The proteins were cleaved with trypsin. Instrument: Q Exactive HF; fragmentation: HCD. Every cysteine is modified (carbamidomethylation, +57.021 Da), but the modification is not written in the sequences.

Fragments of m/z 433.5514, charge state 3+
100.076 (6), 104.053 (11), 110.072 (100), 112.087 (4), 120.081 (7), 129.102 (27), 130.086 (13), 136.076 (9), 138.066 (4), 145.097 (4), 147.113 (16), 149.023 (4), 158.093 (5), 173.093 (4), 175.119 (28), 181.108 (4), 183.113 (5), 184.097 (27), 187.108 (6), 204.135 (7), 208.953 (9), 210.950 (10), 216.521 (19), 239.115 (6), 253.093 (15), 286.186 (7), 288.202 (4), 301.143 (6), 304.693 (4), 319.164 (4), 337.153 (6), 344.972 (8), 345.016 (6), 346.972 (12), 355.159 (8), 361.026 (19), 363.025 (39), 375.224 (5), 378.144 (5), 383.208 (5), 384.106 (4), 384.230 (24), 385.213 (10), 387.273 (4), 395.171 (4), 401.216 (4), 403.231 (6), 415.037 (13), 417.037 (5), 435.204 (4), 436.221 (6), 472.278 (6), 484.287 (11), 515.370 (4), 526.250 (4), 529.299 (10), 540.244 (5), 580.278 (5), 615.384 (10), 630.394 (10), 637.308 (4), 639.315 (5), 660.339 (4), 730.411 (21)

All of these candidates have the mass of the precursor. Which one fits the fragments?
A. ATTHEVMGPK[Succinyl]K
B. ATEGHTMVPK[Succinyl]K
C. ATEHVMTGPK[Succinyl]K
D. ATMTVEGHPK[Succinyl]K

Candidate A, ATTHEVMGPK[Succinyl]K.

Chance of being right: 99%
Matched peaks:
H immonium: 110.072
y1-18: 129.102
y1: 147.113
y1-17: 130.086
M immonium: 104.053
y4: 529.299
y7-17^2: 436.221
y3: 472.278
b5: 540.244
y2: 375.224
b6: 639.315
b2: 173.093
a2: 145.097
y5: 660.339